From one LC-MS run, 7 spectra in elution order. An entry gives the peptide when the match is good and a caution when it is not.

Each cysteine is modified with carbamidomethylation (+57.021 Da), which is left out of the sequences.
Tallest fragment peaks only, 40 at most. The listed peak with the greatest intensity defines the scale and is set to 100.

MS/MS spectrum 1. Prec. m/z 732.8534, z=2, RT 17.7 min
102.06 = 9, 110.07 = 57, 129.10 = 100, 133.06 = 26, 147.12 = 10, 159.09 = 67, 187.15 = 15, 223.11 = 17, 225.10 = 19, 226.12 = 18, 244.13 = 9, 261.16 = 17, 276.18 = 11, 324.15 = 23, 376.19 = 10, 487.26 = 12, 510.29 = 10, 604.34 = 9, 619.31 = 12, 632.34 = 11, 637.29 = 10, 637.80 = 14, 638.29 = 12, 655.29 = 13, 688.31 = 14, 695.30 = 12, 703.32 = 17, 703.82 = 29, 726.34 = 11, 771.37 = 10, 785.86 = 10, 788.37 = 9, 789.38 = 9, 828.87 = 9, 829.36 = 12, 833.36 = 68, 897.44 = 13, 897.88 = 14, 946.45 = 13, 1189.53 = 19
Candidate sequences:
#1 FKDQLPADECNK, 85%
Modifications: only the fixed ones | Precursor error: +14.2 ppm | Cleavages seen: 5 of 11 | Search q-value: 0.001 | Protein's organism: Homo sapiens
Peak annotations: 147.12 = y(1) | 261.16 = y(2) | 833.36 = y(7) | 946.45 = y(8) | 1189.53 = y(10) | 276.18 = b(2) | 632.34 = b(5) | 129.10 = y(1)-H2O | 244.13 = y(2)-NH3 | 102.06 = imm. E

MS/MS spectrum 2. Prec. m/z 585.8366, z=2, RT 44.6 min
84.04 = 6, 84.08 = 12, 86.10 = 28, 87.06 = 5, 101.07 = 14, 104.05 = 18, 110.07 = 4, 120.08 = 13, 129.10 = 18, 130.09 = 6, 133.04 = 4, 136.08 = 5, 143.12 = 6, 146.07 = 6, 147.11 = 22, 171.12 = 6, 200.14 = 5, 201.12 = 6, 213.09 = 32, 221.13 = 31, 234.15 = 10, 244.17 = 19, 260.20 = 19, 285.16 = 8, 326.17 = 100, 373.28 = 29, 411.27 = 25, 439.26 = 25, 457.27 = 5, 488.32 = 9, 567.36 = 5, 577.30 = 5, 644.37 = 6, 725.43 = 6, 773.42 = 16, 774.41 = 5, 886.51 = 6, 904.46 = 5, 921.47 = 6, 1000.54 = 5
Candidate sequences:
#1 VANIEEVLQR, 80%
Peak annotations: 644.37 = y(5) | 773.42 = y(6) | 886.51 = y(7) | 1000.54 = y(8) | 171.12 = b(2) | 285.16 = b(3) | 143.12 = a(2) | 84.04 = imm. E-H2O | 86.10 = imm. L/I | 87.06 = imm. N | 101.07 = imm. Q

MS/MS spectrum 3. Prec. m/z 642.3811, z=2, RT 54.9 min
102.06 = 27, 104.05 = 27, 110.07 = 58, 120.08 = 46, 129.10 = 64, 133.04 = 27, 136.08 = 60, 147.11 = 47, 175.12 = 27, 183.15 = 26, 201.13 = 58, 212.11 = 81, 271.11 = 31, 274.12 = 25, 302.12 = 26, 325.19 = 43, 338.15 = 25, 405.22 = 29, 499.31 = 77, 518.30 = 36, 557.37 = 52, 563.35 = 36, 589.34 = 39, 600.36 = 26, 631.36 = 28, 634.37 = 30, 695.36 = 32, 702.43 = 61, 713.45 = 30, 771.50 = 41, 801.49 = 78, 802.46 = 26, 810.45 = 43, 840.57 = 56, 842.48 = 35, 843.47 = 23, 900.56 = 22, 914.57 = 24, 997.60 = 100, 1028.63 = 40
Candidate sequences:
#1 ASPNIVIALSGNK, 99%
Modifications: none | Precursor error: +18.0 ppm | Cleavages seen: 9 of 12 | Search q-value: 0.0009 | Protein's organism: Homo sapiens
Peak annotations: 147.11 = y(1) | 405.22 = y(4) | 518.30 = y(5) | 589.34 = y(6) | 702.43 = y(7) | 801.49 = y(8) | 914.57 = y(9) | 1028.63 = y(10) | 563.35 = y(11)++ | 129.10 = y(1)-H2O | 325.19 = int PNI

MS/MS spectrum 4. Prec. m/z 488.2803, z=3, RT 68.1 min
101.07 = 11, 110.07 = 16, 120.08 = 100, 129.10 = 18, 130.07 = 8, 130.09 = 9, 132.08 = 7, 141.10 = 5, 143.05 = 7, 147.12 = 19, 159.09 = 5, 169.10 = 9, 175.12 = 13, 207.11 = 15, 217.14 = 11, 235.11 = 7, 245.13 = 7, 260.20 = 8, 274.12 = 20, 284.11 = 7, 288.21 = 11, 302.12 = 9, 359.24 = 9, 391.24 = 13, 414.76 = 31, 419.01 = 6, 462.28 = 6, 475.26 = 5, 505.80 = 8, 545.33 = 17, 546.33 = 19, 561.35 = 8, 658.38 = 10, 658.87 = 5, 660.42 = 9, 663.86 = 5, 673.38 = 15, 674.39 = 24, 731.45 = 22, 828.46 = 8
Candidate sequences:
#1 FSFAHQTISALIK, 85%
Modifications: none | Precursor error: +14.4 ppm | Cleavages seen: 5 of 12 | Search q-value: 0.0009 | Protein's organism: Homo sapiens
Peak annotations: 147.12 = y(1) | 260.20 = y(2) | 505.80 = y(9)++ | 658.38 = y(12)++ | 235.11 = b(2) | 129.10 = y(1)-H2O | 130.09 = y(1)-NH3 | 207.11 = a(2) | 101.07 = imm. Q | 110.07 = imm. H | 120.08 = imm. F

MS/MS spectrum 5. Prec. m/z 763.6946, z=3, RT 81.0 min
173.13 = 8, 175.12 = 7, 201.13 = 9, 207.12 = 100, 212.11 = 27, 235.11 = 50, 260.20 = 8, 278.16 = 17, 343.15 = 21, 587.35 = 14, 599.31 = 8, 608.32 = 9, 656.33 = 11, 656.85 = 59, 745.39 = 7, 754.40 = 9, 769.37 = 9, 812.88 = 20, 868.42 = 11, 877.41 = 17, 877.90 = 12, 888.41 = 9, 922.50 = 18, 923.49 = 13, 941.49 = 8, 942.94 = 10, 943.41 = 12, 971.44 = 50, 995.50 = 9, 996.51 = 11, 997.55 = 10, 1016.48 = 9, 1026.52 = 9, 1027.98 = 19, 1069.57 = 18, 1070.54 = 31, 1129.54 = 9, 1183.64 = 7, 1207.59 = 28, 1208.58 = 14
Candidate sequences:
#1 SFLGMESCGIHETTFNSIMK, 90%
Modifications: only the fixed ones | Precursor error: +15.0 ppm | Cleavages seen: 10 of 19 | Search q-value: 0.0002
Peak annotations: 278.16 = y(2) | 941.49 = y(8) | 1070.54 = y(9) | 1207.59 = y(10) | 769.37 = y(13)++ | 812.88 = y(14)++ | 877.41 = y(15)++ | 942.94 = y(16)++ | 971.44 = y(17)++ | 1027.98 = y(18)++ | 235.11 = b(2) | 923.49 = y(8)-H2O | 207.12 = a(2) | 173.13 = int SI-CO | 201.13 = int SI

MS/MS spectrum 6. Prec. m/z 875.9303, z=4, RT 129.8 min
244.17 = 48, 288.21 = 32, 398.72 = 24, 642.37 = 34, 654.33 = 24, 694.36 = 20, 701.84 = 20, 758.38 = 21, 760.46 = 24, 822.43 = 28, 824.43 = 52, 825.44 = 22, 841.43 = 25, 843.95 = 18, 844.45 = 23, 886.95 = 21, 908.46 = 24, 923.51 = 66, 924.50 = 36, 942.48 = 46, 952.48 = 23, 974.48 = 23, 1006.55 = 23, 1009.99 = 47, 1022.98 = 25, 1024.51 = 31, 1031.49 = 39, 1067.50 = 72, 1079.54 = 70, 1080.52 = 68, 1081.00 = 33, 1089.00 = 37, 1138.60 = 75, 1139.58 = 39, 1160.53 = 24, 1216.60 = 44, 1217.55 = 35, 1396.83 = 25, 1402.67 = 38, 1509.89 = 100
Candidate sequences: no confident match

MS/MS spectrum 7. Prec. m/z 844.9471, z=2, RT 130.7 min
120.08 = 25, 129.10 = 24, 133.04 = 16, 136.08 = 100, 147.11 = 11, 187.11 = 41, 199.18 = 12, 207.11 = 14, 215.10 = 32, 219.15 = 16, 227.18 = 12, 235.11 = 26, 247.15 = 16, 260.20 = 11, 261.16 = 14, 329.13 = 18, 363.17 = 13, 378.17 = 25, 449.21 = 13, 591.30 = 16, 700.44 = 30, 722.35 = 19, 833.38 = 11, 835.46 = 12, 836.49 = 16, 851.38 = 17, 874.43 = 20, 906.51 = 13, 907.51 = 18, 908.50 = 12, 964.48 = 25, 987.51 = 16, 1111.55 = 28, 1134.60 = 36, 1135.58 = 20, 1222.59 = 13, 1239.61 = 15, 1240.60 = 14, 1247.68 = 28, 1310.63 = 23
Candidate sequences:
#1 APCILFIDEIDAVGR, 85%
Modifications: only the fixed ones | Precursor error: +11.4 ppm | Cleavages seen: 5 of 14 | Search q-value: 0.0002 | Protein's organism: Homo sapiens
Peak annotations: 874.43 = y(8) | 987.51 = y(9) | 1134.60 = y(10) | 1247.68 = y(11) | 329.13 = b(3) | 120.08 = imm. F | 133.04 = imm. C(cam)

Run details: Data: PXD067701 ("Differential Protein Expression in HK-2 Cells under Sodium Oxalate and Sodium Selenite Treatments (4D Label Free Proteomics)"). Sampled organism(s): Homo sapiens. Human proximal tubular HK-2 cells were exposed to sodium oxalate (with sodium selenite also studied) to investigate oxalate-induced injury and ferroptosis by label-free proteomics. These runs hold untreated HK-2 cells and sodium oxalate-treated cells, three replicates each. The sample: strain: HK-2; material: cells. Proteolysis was carried out with trypsin. The measurements used Q Exactive as the mass spectrometer and HCD for fragmentation.